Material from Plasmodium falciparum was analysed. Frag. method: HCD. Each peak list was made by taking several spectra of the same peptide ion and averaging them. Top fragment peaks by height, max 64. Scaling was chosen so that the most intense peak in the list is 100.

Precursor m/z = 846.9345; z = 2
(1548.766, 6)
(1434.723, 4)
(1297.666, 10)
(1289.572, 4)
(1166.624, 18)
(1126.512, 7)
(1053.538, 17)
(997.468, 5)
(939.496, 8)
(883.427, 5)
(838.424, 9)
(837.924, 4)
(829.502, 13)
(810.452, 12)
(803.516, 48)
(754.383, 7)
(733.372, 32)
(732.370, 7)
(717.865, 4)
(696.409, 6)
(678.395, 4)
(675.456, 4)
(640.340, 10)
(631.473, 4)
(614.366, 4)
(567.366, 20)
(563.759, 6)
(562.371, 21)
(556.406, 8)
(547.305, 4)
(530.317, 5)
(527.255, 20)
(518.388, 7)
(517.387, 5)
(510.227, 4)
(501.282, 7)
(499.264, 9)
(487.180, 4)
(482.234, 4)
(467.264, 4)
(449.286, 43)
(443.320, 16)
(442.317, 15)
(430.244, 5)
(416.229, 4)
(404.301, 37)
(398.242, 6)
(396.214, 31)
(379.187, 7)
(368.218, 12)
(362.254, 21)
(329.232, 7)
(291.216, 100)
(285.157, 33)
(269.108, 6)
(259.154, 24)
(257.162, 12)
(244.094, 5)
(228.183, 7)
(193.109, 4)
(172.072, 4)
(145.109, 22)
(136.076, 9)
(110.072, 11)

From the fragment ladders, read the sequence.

The uncharged mass of the precursor at m/z 846.9345 (2+) is 1691.854 Da.

y-ion ladder, read starting at the C-terminus, from H2O plus a proton (19.018):
y1 291.216: +272.198 = K(+144.10)
y2 404.301: +113.085 = L/I
y3 567.366: +163.065 = Y
y4 696.409: +129.043 = E
y5 810.452: +114.043 = N
y6 939.496: +129.044 = E
y7 1053.538: +114.042 = N
y8 1166.624: +113.086 = L/I
y9 1297.666: +131.042 = M
y10 1434.723: +137.057 = H
From the last y ion up to MH+: 258.14 = N with the terminal +144.10

b series, read from the N-terminus, beginning at a proton (1.007):
b1 259.154: +258.147 = N with the terminal +144.10
b2 396.214: +137.060 = H
b3 527.255: +131.041 = M
b4 640.340: +113.085 = L/I
b5 754.383: +114.043 = N
b6 883.427: +129.044 = E
b7 997.468: +114.041 = N
b8 1126.512: +129.044 = E
b9 1289.572: +163.060 = Y
The whole peptide (MH+ - H2O) lies 385.28 above the last b ion, matching a gap, perhaps K(+144.10) + L/I

The peptide [iTRAQ4plex]-NHMLNENEYIK[iTRAQ4plex] is the match, with a theoretical mass of 1691.854 Da. The masses do not tell L from I, so that choice is not read from the ladders.

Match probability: 99%
Peak assignments: H immonium at 110.072 | Y immonium at 136.076 | intact tag at 145.109 | int. NE at 244.094 | b1 at 259.154 | int. HM at 269.108 | y1 at 291.216 | a2 at 368.218 | b2-17 at 379.187 | b2 at 396.214 | y2 at 404.301 | int. NENE at 487.180 | a3 at 499.264 | b3-17 at 510.227 | b3 at 527.255 | b8(2+) at 563.759 | y3 at 567.366 | b4 at 640.340 | y4-18 at 678.395 | y4 at 696.409 | y10(2+) at 717.865 | b5 at 754.383 | y5 at 810.452 | prec-17(2+) at 838.424 | b6 at 883.427 | y6 at 939.496 | b7 at 997.468 | y7 at 1053.538 | b8 at 1126.512 | y8 at 1166.624 | b9 at 1289.572 | y9 at 1297.666 | y10 at 1434.723